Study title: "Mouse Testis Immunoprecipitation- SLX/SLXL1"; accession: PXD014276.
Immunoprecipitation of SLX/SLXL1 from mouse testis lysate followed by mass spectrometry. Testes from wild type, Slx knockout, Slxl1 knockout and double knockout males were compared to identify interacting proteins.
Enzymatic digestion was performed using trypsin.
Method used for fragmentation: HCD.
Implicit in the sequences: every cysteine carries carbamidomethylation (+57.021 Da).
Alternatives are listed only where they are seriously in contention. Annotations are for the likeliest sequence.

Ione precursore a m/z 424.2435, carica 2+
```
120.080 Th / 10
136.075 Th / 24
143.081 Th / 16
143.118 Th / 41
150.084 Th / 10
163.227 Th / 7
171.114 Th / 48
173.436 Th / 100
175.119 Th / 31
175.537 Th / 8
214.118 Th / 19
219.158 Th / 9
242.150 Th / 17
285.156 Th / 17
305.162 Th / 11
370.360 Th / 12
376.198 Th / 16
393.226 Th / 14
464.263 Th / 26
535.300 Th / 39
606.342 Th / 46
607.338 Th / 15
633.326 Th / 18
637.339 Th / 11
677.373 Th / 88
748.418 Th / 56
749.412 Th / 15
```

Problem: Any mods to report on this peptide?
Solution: No, there is none to report.

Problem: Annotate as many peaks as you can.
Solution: 175.12 = y_1+ | 393.23 = y_3+ | 464.26 = y_4+ | 535.30 = y_5+ | 606.34 = y_6+ | 677.37 = y_7+ | 748.42 = y_8+ | 171.11 = b_2+ | 242.15 = b_3+ | 305.16 = y_2-NH3+ | 376.20 = y_3-NH3+ | 143.12 = a_2+ | 143.08 = internal AA | 214.12 = internal AAA | 285.16 = internal AAAA | 120.08 = imm. F

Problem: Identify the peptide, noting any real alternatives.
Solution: VAAAAAAFR (prob. 99%)

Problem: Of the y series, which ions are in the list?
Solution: y1, y3, y4, y5, y6, y7 and y8.

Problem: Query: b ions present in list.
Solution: b2 and b3.

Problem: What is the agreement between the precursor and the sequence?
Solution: Calculated m/z 424.2429 implies an error of +1.5 ppm.

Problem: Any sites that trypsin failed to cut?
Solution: No missed cleavages.